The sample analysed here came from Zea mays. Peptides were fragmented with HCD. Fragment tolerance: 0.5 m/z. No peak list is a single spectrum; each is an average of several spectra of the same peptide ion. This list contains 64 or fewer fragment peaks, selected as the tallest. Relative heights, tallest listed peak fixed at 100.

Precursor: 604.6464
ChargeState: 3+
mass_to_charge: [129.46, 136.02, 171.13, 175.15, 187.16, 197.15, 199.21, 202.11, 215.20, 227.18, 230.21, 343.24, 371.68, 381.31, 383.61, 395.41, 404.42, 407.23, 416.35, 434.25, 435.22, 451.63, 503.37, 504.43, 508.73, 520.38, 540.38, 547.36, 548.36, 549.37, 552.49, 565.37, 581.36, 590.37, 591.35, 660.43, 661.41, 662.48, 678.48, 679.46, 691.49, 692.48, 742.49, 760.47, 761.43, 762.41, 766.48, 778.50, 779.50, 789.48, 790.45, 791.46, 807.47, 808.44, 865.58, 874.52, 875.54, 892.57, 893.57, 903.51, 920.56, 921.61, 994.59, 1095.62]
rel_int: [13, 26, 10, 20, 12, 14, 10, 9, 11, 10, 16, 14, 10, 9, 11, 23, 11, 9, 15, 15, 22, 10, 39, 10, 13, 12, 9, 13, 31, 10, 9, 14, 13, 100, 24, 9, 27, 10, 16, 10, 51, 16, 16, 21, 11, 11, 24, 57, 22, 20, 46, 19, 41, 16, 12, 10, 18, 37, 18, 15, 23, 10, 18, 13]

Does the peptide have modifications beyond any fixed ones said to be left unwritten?
No modifications to list.

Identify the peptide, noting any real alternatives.
QADHLLELNSTSSQLR
P(correct): 0.99

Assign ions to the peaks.
y1 175.15
b7^2+ 404.42
y3 416.35
b4-18 434.25
b4-17 435.22
y4 503.37
y4 13C 504.43
b5-18 547.36
b5-17 548.36
b5-17 13C 549.37
b10-18^2+ 552.49
b5 565.37
y5 590.37
y5 13C 591.35
b6-18 660.43
b6-17 661.41
b6-17 13C 662.48
b6 678.48
y6 691.49
y6 13C 692.48
y7-18 760.47
y7 778.50
y7 13C 779.50
b7-18 789.48
b7-17 790.45
b7-17 13C 791.46
b7 807.47
b7 13C 808.44
y8-18 874.52
y8-17 875.54
y8 892.57
y8 13C 893.57
b8 920.56
b8 13C 921.61